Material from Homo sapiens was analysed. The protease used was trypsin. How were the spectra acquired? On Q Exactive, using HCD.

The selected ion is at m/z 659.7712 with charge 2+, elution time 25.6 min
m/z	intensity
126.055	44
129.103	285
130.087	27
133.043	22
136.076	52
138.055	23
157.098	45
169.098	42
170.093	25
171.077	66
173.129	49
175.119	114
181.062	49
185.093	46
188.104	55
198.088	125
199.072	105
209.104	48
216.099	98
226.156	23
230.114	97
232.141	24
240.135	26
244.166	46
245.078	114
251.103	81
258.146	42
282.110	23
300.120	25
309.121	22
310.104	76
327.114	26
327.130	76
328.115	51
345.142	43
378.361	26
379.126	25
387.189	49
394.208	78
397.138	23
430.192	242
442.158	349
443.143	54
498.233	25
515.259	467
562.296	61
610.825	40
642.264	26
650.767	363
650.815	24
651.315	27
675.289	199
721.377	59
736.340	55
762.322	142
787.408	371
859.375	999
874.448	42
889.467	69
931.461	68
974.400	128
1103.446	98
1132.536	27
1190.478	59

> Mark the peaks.
175.119 (y1 +R), 515.259 (y4 +PNE), 675.289 (y5 +C[Carbamidomethyl]), 762.322 (y6 +S), 859.375 (y7 +P), 430.192 (y7^2+), 974.400 (y8 +D), 1103.446 (y9 +E), 1190.478 (y10 +S), 216.099 (b2 +QS), 345.142 (b3 +E), 498.233 (y4-17), 198.088 (b2-18), 199.072 (b2-17), 327.130 (b3-18), 328.115 (b3-17), 442.158 (b4-18), 443.143 (b4-17), 188.104 (a2), 650.767 (parent-18^2+), 157.098 (int PS-28), 185.093 (int PS), 245.078 (int ED), 282.110 (int DPS-18), 300.120 (int DPS), 133.043 (immonium C(cam))

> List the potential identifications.
QSEDPSC[Carbamidomethyl]PNER, 0.99